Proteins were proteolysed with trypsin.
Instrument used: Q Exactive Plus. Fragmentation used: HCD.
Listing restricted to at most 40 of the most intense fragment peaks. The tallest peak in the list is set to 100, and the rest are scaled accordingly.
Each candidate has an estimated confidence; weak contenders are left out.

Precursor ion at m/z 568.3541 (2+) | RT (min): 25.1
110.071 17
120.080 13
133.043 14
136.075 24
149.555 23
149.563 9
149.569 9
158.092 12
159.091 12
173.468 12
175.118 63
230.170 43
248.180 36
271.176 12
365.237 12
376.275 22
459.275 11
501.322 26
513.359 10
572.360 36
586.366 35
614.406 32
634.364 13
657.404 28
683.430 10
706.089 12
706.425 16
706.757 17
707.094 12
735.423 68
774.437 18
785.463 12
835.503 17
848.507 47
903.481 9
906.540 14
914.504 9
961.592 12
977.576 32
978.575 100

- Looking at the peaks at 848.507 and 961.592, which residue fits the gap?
  The residue matching the gap of 113.085 is leucine or isoleucine (L/I), residue mass 113.084.

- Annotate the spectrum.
  175.118 -> y1 +R, 835.503 -> y7, 459.275 -> b3 +(+229.16)-AGT, 572.360 -> b4 +L, 735.423 -> b5 +Y, 848.507 -> b6 +L, 961.592 -> b7 +L, 158.092 -> y1-17, 271.176 -> y2-17, 136.075 -> Imm-Y, 230.170 -> intact tag

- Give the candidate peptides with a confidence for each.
  (+229.16)-AGTLYLLR, 99%

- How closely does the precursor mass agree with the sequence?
  Compared with the calculated m/z (568.3555), the error amounts to -2.4 ppm.

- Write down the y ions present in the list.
  y1 and y7.

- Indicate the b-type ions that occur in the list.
  b3, b4, b5, b6 and b7.

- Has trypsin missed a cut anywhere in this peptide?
  Zero.